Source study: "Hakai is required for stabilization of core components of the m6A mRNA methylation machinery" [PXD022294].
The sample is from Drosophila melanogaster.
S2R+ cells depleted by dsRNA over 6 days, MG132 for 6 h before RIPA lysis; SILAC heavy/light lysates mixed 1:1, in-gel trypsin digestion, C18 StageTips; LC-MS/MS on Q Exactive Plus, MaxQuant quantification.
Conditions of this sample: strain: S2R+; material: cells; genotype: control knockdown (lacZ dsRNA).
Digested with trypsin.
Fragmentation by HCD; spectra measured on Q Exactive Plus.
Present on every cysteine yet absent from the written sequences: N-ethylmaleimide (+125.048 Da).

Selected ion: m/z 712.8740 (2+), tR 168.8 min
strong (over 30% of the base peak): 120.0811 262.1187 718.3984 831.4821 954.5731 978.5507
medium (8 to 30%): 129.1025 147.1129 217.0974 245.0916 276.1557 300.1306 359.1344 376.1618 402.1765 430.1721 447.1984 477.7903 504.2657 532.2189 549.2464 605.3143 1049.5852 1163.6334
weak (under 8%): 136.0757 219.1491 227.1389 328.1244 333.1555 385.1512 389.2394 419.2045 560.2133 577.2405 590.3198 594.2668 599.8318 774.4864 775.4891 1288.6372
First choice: FNNAFIITDIEK
Confidence: very high, 99%
Lower-ranked matches: nothing close
Molecular formula: C66H101N15O20 | Calculated mass: 1423.7347 Da | Intensity explained: 78% | Cleavages seen: 10 of 11 | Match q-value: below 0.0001 | Source protein: RE02581p (Nrd1, Q5U158) | Order not shown by the fragments: F1-N2
Peak annotations: immonium F (120.0811) | y1-H2O (129.1025) | y1 (147.1129) | b2-NH3 (245.0916) | b2 (262.1187) | y2 (276.1557) | internal NNA (300.1306) | internal NAF (333.1555) | b3-NH3 (359.1344) | b3 (376.1618) | y3 (389.2394) | a4 (419.2045) | b4-NH3 (430.1721) | b4 (447.1984) | y4 (504.2657) | b5-NH3 (577.2405) | b5 (594.2668) | y5 (605.3143) | y6 (718.3984) | y7 (831.4821) | y8 (978.5507) | y9 (1049.5852) | y10 (1163.6334)